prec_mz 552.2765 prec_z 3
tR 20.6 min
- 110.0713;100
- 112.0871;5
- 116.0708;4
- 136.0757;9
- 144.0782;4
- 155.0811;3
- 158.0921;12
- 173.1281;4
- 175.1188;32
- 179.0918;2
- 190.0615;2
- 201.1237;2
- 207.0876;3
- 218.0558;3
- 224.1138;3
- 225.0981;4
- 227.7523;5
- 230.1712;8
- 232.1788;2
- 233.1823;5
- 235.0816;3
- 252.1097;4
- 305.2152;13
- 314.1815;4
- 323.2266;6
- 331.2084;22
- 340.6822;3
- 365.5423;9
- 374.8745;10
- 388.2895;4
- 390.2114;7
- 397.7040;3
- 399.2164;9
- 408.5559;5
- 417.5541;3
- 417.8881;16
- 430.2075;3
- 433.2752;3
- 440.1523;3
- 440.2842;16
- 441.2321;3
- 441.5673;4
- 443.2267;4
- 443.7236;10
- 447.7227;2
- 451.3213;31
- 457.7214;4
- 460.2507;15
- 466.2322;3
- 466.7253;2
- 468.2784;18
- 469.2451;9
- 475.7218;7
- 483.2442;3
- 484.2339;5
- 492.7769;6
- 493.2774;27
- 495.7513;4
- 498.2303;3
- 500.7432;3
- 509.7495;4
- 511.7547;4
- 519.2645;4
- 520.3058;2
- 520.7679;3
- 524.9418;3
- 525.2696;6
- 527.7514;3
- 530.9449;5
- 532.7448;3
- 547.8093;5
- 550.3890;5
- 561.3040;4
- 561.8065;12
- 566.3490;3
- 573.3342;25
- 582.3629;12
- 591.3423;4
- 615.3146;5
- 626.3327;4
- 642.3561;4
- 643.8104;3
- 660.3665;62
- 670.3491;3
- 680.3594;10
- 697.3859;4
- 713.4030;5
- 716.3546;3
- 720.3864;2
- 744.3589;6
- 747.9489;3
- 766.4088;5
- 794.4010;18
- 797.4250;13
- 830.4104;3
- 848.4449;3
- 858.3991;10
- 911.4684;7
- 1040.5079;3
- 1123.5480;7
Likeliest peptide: (+304.21)-YM(+15.99)ENHSIEGVR (0.99)
Cleavages seen: 9 of 10; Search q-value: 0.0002; From protein: Pre-mRNA-processing factor 39 (PRPF39, Q86UA1); Species: Homo sapiens; Order taken from the database: G9-V10
Peaks accounted for: 110.0713 is Imm-H; 660.3665 is y6; 175.1188 is y1; 573.3342 is y5; 331.2084 is y3; 468.2784 is b1; 794.4010 is b4-CH4SO; 440.2842 is a1; 460.2507 is y4; 305.2152 is intact tag; 797.4250 is y7; 158.0921 is y1-NH3; 858.3991 is b4; 680.3594 is b3-CH4SO; 399.2164 is y7 2+; 136.0757 is Imm-Y; 1123.5480 is y10-CH4SO; 911.4684 is y8; 390.2114 is y7-H2O 2+; 744.3589 is b3; 615.3146 is b2; 112.0871 is Imm-R-NH3; 530.9449 is precursor-CH4SO 3+; 443.2267 is y4-NH3; 252.1097 is NH internal; 511.7547 is y9-H2O 2+; 225.0981 is HS internal; 314.1815 is y3-NH3; 173.1281 is SI-CO internal; 642.3561 is y6-H2O; 1040.5079 is y9; 207.0876 is HS-H2O internal; 532.7448 is b6-H2O 2+; 716.3546 is a3; 224.1138 is NH-CO internal; 498.2303 is b5 2+; 447.7227 is y8-NH3 2+; 201.1237 is SI internal

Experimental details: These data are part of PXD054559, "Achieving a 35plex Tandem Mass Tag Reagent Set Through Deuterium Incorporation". The sample was sourced from Homo sapiens. Sample conditions: material: cells. The sample was digested using trypsin. MS/MS fragmentation: HCD.